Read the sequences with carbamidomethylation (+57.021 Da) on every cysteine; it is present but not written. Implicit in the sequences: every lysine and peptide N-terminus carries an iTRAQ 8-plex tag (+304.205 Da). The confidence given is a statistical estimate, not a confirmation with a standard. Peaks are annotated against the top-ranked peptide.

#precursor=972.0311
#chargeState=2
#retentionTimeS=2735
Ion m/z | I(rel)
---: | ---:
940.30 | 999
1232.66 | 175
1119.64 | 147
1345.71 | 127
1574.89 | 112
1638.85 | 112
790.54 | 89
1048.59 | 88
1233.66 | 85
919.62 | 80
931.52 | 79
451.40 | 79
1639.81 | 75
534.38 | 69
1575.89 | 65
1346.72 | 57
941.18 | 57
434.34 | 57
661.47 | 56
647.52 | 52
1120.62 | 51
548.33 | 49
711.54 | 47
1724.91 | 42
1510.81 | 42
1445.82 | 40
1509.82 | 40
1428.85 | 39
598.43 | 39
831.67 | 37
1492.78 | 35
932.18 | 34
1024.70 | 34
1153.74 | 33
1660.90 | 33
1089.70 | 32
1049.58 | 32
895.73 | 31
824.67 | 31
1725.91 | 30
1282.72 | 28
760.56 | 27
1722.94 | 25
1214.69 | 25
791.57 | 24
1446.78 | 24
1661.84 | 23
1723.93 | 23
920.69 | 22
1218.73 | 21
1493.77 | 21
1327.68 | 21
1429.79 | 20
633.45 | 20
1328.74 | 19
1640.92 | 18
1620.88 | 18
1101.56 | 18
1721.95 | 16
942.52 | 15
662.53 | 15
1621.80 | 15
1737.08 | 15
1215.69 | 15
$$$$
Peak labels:
y1: 451.40
b2: 548.33
y2: 598.43
a3: 633.45
b3: 661.47
b3 13C: 662.53
y3: 711.54
b4: 790.54
b4 13C: 791.57
y4: 824.67
y5: 895.73
b5: 919.62
b5 13C: 920.69
y6: 1024.70
b6: 1048.59
b6 13C: 1049.58
b7-18: 1101.56
b7: 1119.64
b7 13C: 1120.62
y7: 1153.74
b8-18: 1214.69
b8: 1232.66
b8 13C: 1233.66
y8: 1282.72
b9: 1345.71
b9 13C: 1346.72
y10: 1509.82
y10 13C: 1510.81
Peptide call: ENLEEEAIIM[Oxidation]K (prob. 0.99)
Modified residues: oxidation on M10; Chemical formula: C70[13C]14H143N19[15N]2O28S; Intensity explained: 40%; Backbone bonds with an ion: 10 of 10; Neutral mass: 1942.048 Da; Order not shown by the fragments: none

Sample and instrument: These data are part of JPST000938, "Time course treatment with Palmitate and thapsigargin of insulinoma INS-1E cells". Sample source (organism): Rattus rattus. Experimental condition: material: INS-1E insulinoma cells; strain: INS-1E. The protein sample was treated with trypsin for digestion. Acquisition: CID on LTQ Orbitrap Velos. Fragment m/z values are accurate only to about 0.5.